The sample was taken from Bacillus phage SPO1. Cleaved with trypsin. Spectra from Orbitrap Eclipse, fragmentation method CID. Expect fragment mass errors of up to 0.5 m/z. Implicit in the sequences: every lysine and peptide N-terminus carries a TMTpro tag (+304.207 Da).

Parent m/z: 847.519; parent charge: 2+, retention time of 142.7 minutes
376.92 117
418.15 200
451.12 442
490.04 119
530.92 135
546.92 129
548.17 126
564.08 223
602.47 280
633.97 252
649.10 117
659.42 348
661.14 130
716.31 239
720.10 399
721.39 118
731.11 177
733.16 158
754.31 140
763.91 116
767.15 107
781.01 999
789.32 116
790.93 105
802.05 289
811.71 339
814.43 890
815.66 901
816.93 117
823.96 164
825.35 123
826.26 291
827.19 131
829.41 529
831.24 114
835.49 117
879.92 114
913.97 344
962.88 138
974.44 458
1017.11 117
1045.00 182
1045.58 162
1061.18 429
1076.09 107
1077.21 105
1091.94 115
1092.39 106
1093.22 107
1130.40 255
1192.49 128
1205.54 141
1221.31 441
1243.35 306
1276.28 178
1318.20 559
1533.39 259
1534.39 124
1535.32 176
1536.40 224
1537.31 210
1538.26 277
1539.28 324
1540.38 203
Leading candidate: ALIEAGADVVK - probable
Modifications: only the fixed ones
Chemical formula: C64[13C]14H134N14[15N]4O22
Explained intensity: 11%
Bonds covered: 6 of 10
Observed mass: 1693.023 Da
Order not shown by the fragments: A1-L2, A5-G6, A7-D8
Matched peaks: y1 (451.12); b10 (1243.35); y5(2+) (418.15); b4 (731.11); y9 (1205.54); y8(2+) (546.92); y3 (649.10); y5 (835.49); y8 (1092.39)